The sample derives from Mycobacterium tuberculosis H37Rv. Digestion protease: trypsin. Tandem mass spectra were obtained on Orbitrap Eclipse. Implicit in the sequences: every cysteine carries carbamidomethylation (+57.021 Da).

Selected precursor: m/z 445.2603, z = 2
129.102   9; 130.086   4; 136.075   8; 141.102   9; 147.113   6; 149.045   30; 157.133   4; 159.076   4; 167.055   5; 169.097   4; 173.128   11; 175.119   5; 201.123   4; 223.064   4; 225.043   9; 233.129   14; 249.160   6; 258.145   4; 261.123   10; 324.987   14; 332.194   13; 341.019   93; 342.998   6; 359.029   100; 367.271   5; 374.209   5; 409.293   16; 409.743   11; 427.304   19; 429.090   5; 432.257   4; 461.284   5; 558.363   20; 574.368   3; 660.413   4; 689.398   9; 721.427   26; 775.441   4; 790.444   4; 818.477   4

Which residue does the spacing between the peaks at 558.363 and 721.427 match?
Spacing 163.064 -> tyrosine (Y), residue mass 163.063.

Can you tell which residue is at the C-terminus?
Residue: lysine (K).

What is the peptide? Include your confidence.
APYILGQK - very strong, 99%

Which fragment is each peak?
129.102 y(1)-H2O, 130.086 y(1)-NH3, 136.075 immonium Y, 141.102 a(2), 147.113 y(1), 169.097 b(2), 258.145 y(2)-NH3, 332.194 y(3), 374.209 int. PYI, 409.743 y(7)^2, 558.363 y(5), 721.427 y(6), 818.477 y(7)

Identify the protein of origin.
Probable iron-sulfur-binding reductase (Rv0338c, O33268), residues 331 to 338.

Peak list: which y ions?
y1, y3, y5, y6 and y7.

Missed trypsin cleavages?
None.